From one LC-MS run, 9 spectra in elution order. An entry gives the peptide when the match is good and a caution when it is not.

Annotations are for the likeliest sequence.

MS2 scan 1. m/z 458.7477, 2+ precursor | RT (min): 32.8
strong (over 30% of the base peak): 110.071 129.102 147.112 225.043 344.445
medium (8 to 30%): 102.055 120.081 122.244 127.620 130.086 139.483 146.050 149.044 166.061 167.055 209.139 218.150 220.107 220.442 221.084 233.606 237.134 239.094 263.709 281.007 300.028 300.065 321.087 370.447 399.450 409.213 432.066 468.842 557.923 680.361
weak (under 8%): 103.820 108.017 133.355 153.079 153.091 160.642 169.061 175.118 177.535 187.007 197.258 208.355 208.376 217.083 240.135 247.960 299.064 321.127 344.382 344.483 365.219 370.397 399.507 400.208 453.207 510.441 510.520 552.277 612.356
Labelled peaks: no ion series assigned
Plausible peptides: no confident match

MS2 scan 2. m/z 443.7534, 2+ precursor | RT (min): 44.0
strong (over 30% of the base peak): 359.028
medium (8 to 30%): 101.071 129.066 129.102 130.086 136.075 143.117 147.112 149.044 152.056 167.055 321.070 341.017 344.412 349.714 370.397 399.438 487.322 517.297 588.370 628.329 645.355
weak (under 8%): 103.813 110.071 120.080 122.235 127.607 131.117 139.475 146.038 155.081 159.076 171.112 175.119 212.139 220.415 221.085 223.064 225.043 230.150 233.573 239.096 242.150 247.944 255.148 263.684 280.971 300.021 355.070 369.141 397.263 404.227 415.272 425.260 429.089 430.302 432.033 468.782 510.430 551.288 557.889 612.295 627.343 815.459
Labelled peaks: no ion series assigned
Plausible peptides: not identified

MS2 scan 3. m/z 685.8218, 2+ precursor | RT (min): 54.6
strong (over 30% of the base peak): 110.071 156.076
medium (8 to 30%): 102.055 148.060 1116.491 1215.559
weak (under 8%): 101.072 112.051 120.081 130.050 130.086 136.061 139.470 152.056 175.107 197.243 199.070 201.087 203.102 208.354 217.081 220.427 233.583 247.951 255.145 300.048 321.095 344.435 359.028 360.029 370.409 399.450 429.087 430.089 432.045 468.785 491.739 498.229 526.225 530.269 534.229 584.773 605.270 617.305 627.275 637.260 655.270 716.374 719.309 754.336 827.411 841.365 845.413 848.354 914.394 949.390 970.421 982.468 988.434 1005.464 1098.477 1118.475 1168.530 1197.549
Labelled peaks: 498.229 = y4+ | 627.275 = y5+ +E | 130.086 = y1-NH3+ | 102.055 = a1+ | 217.081 = a2+ | 120.081 = F immonium
Plausible peptides:
1. EDIALMAEM(+15.99)GFK (confidence 25%)
Likely co-fragmented peptide: RDDFANETADDAEAGDSEE [z=3] - 148.060 = y1+ | 534.229 = b4+ | 605.270 = b5+ | 719.309 = b6+ | 848.354 = b7+

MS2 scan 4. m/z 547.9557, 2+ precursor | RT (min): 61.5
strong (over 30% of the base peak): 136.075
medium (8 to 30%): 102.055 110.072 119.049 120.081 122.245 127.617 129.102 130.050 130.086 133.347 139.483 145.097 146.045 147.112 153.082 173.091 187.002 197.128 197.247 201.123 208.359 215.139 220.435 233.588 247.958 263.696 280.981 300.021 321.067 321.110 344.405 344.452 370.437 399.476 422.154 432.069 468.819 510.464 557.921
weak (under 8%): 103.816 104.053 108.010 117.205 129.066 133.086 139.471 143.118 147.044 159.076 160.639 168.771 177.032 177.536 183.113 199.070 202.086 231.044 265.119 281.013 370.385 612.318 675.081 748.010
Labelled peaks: no ion series assigned
Plausible peptides: unknown

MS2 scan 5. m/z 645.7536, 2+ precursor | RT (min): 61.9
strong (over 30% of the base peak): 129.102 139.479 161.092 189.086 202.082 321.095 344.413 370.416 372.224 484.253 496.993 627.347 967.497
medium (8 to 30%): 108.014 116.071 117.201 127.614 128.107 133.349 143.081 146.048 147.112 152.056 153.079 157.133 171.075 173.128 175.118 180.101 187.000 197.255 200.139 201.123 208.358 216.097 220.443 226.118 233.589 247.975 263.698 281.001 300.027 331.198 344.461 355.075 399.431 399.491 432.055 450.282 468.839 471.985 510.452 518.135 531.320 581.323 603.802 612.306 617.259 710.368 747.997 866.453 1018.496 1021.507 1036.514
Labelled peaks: no ion series assigned
Plausible peptides: no peptide assigned

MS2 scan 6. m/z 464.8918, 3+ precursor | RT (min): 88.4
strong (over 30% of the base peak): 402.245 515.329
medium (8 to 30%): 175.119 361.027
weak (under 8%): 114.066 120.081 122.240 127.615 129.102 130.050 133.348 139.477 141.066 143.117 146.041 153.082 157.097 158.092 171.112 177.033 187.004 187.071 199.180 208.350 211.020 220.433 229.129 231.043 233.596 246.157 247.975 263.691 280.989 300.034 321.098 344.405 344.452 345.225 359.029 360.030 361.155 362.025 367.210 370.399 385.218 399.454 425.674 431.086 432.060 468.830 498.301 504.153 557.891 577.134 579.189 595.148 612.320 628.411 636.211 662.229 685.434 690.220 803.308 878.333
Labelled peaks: no ion series assigned
Plausible peptides: no peptide assigned

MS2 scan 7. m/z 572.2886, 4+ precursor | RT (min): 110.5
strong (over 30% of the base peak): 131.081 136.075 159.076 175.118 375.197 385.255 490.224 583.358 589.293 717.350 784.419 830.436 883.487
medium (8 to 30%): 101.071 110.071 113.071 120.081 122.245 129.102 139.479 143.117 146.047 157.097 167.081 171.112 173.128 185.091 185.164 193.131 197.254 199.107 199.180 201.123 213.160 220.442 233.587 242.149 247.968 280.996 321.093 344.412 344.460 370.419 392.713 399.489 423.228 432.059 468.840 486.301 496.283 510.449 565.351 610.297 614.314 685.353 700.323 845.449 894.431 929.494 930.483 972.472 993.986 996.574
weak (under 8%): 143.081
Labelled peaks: no ion series assigned
Plausible peptides: none found
Several fragments fit a peptide of similar m/z: KGDEIAAVVLQVDAER [z=3] - 175.118 = y1+ | 375.197 = y3+ | 490.224 = y4+ | 589.293 = y5+ | 614.314 = b6+ | 685.353 = b7+ | 717.350 = y6+ | 784.419 = b8+ | 830.436 = y7+ | 883.487 = b9+ | 996.574 = b10+

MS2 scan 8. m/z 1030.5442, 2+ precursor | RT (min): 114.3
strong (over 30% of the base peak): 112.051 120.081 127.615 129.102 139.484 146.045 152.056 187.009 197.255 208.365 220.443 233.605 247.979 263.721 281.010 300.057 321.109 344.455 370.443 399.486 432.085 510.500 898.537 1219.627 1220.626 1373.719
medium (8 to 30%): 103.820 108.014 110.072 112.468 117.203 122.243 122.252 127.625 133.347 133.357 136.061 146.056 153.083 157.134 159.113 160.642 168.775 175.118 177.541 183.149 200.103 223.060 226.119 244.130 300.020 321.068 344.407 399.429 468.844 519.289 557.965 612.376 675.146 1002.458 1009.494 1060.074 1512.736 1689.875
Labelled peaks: no ion series assigned
Plausible peptides: no confident match

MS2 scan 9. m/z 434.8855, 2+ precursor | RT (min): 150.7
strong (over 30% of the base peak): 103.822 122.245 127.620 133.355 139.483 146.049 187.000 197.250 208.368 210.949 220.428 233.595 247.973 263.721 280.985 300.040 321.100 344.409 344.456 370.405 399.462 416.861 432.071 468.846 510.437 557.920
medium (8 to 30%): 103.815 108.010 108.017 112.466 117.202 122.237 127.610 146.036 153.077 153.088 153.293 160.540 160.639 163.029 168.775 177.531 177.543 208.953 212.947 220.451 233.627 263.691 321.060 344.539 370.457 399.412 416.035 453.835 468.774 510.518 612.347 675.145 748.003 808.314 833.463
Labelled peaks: no ion series assigned
Plausible peptides: no confident match

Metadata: A multicistronic plasmid carrying several genes relevant to a synthetic cell, forming a partial minimal genome, was expressed in the recombinant PURE cell-free system. Enzymatic digestion was performed using trypsin. Mass spectrometer: Q Exactive.